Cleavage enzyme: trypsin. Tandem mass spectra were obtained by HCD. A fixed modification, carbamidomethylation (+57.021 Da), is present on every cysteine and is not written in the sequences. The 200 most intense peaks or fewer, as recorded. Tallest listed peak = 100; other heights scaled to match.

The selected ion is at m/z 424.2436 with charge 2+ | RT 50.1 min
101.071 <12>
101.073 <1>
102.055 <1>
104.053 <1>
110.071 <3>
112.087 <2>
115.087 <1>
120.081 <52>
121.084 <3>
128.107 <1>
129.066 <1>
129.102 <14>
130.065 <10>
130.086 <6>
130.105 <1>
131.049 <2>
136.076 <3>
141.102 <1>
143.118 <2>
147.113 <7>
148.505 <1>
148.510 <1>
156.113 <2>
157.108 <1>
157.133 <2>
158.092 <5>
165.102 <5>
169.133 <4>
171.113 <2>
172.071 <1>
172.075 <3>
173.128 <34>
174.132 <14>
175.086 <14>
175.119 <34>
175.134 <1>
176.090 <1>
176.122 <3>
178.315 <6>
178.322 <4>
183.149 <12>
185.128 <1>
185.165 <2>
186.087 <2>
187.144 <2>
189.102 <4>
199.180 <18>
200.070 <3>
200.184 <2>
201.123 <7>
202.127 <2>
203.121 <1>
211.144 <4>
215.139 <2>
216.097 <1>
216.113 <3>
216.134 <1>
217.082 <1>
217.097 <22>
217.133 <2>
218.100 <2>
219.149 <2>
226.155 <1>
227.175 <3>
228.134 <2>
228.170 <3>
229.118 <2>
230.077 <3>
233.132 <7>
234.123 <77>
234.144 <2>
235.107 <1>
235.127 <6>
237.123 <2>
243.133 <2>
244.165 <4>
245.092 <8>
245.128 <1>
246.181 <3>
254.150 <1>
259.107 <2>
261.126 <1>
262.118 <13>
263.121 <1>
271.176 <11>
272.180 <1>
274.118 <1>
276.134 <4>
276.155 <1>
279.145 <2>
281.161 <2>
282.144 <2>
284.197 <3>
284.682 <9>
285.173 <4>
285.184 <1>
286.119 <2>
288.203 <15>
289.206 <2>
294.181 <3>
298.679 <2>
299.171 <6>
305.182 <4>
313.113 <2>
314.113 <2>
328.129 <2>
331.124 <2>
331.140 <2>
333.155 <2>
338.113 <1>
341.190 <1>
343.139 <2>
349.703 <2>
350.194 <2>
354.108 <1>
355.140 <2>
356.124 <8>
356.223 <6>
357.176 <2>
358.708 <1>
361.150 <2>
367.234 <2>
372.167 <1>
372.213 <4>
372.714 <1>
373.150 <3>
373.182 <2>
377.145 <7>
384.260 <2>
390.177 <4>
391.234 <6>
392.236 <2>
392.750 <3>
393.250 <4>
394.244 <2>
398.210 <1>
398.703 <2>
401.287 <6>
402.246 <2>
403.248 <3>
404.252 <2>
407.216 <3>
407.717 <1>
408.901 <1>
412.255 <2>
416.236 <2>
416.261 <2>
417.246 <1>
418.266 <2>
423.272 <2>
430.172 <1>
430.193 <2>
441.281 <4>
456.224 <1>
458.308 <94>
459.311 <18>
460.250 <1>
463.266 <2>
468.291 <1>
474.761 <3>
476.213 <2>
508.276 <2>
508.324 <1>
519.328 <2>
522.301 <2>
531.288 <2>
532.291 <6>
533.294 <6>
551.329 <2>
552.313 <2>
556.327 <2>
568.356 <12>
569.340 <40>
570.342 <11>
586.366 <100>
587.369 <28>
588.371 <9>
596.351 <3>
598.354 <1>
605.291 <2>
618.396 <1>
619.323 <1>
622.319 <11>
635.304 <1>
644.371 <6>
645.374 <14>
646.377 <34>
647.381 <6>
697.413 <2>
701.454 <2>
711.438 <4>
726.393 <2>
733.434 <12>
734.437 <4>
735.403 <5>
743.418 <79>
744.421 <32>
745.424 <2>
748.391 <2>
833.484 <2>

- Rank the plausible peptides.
  NFQGLLR
ID confidence: confident
Other possibilities: none found

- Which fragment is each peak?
  101.071 immonium Q; 112.087 immonium R-NH3; 120.081 immonium F; 121.084 immonium F M+1; 143.118 internal-GL-CO; 157.108 y_1-H2O; 158.092 y_1-NH3; 171.113 internal-GL; 175.119 y_1; 176.122 y_1 M+1; 186.087 internal-QG; 199.180 internal-LL-CO; 200.184 internal-LL-CO M+1; 227.175 internal-LL; 234.123 a_2; 235.127 a_2 M+1; 245.092 b_2-NH3; 262.118 b_2; 263.121 b_2 M+1; 271.176 y_2-NH3; 272.180 y_2-NH3 M+1; 276.134 internal-FQ; 284.197 internal-GLL; 285.173 y_5-NH3++; 288.203 y_2; 289.206 y_2 M+1; 299.171 internal-QGL; 333.155 internal-FQG; 358.708 y_6-NH3++; 372.167 b_3-H2O; 373.150 b_3-NH3; 384.260 y_3-NH3; 390.177 b_3; 401.287 y_3; 412.255 internal-QGLL; 430.172 b_4-NH3; 441.281 y_4-NH3; 458.308 y_4; 459.311 y_4 M+1; 569.340 y_5-NH3; 570.342 y_5-NH3 M+1; 586.366 y_5; 587.369 y_5 M+1; 588.371 y_5 M+2; 733.434 y_6; 734.437 y_6 M+1

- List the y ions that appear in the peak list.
  y1, y2, y3, y4, y5 and y6.

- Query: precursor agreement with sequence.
  With a calculated m/z of 424.2429, the error comes to +1.7 ppm.